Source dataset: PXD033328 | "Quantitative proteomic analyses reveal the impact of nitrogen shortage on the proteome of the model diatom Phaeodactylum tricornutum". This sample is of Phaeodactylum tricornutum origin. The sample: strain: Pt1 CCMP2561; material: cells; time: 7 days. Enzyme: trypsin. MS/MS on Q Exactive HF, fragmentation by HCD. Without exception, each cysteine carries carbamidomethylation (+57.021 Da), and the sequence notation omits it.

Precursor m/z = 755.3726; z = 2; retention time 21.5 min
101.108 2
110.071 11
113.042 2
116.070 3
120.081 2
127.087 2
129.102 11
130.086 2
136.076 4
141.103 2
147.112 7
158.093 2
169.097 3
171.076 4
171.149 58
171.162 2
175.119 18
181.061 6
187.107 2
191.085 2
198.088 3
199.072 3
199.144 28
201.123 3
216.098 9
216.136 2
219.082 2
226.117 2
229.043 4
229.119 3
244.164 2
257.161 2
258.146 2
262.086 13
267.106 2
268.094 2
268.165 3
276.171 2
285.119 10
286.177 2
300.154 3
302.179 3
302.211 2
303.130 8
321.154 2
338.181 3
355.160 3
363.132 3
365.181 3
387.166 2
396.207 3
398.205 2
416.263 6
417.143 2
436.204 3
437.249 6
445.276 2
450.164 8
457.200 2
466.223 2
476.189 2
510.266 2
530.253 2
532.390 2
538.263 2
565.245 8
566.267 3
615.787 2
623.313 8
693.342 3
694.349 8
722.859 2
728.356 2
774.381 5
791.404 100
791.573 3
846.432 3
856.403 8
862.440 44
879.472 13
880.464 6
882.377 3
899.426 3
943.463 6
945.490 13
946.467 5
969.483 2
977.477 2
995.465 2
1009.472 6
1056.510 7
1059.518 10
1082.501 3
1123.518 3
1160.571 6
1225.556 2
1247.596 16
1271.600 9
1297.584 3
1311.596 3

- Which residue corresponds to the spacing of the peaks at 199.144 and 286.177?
  The two peaks differ by 87.033; this matches serine (S), residue mass 87.032.

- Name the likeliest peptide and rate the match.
  VVSTNM[+15.9949]APAGEVYR
Estimated probability: 99%

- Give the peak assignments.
  136.076	Y immonium
141.103	internal AP-CO
158.093	y1-NH3
169.097	internal AP
171.149	a2
175.119	y1
187.107	internal VS
198.088	internal TN-H2O
199.144	b2
201.123	internal EV-CO
216.098	internal TN
226.117	internal PAG
229.119	internal EV
262.086	internal NM[+15.9949]
268.165	b3-H2O
285.119	internal STN-H2O
286.177	b3
303.130	internal STN
321.154	y2-NH3
338.181	y2
355.160	internal PAGE
363.132	internal TNM[+15.9949]
387.166	internal M[+15.9949]APA
396.207	y7²⁺
437.249	y3
450.164	internal STNM[+15.9949]
623.313	y5
694.349	y6
774.381	y7-NH3
791.404	y7
862.440	y8
1009.472	y9
1059.518	y10-CH4SO
1123.518	y10
1160.571	y11-CH4SO
1247.596	y12-CH4SO
1311.596	y12

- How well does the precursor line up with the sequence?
  From the calculated m/z, 755.3719, an error of +0.9 ppm follows.